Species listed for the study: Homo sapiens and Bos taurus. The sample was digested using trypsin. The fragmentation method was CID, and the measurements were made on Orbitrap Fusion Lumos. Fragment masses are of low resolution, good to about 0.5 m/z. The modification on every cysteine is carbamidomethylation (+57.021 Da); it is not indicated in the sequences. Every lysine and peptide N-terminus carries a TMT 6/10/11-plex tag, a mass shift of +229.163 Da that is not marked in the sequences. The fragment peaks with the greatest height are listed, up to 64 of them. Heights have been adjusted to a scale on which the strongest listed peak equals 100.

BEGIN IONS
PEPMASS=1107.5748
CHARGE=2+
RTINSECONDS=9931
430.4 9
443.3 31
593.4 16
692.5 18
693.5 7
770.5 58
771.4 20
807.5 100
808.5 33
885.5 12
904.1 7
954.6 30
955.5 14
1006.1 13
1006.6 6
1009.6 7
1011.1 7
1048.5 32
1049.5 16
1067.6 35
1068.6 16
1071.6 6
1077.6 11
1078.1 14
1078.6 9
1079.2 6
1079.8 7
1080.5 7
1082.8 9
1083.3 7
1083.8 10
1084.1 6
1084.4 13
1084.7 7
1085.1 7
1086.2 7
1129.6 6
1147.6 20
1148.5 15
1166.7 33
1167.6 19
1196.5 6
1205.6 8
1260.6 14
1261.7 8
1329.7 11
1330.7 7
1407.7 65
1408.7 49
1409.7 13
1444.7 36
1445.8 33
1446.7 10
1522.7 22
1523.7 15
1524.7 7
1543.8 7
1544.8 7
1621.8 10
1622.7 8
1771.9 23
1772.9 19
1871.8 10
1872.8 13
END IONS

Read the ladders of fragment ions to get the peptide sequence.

Charge 2+ and m/z 1107.5748 put the neutral mass of the precursor at 2213.135 Da.

Reading from the C-terminal end, the y series starts at water plus a proton (19.018):
y ion 443.3: +424.3 = a gap that this step does not resolve
y ion 770.5: +327.2 = a gap that this step does not resolve
y ion 885.5: +115.0 = D
y ion 1048.5: +163.0 = Y
y ion 1147.6: +99.1 = V
y ion 1260.6: +113.0 = L/I
y ion 1407.7: +147.1 = F
y ion 1522.7: +115.0 = D
y ion 1621.8: +99.1 = V
y ion 1871.8: +250.0 = perhaps H + L/I, or S + Y (order unknown)
Subtracting the last y ion from MH+: 342.3 = L/I with the terminal +229.16

The b-ion series, read from the N-terminus, with a start of 1.007 (one proton):
b2 430.4: +429.4 = perhaps A + E, or L/I + S, or T + V, after taking off the terminal +229.16 (order unknown)
b3 593.4: +163.0 = Y
b4 692.5: +99.1 = V
b5 807.5: +115.0 = D
b6 954.6: +147.1 = F
b7 1067.6: +113.0 = L/I
b8 1166.7: +99.1 = V
b9 1329.7: +163.0 = Y
b10 1444.7: +115.0 = D
b11 1543.8: +99.1 = V
b13 1771.9: +228.1 = perhaps D + L/I, or E + V, or M + P, or N + N (order unknown)
What remains between the final b ion and the whole peptide (MH+, less water)? 424.2 = a gap that this step does not resolve

b 430.4 plus y 1871.8 differs from the neutral mass plus two protons by 87.1 = S

These steps get as far as LSYVDFLVYDV[gap 228.1][gap 424.3], leaving the gaps open. Mass does not tell L from I, so L stands for either.

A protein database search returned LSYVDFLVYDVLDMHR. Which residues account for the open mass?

228.1: LD, 228.111 by calculation
424.3: MHR, 424.201 by calculation
Its calculated mass is 2213.139 Da, and the precursor gives 2213.135.

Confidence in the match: confident
Peak annotations:
m/z 430.4: b2
m/z 443.3: y3
m/z 593.4: b3
m/z 692.5: b4
m/z 693.5: b4 13C
m/z 770.5: y6
m/z 771.4: y6 13C
m/z 807.5: b5
m/z 808.5: b5 13C
m/z 885.5: y7
m/z 954.6: b6
m/z 955.5: b6 13C
m/z 1048.5: y8
m/z 1067.6: b7
m/z 1068.6: b7 13C
m/z 1129.6: y9-H2O
m/z 1147.6: y9
m/z 1148.5: y9 13C
m/z 1166.7: b8
m/z 1167.6: b8 13C
m/z 1260.6: y10
m/z 1261.7: y10 13C
m/z 1329.7: b9
m/z 1330.7: b9 13C
m/z 1407.7: y11
m/z 1408.7: y11 13C
m/z 1444.7: b10
m/z 1445.8: b10 13C
m/z 1522.7: y12
m/z 1523.7: y12 13C
m/z 1543.8: b11
m/z 1544.8: b11 13C
m/z 1621.8: y13
m/z 1622.7: y13 13C
m/z 1771.9: b13
m/z 1772.9: b13 13C
m/z 1871.8: y15
m/z 1872.8: y15 13C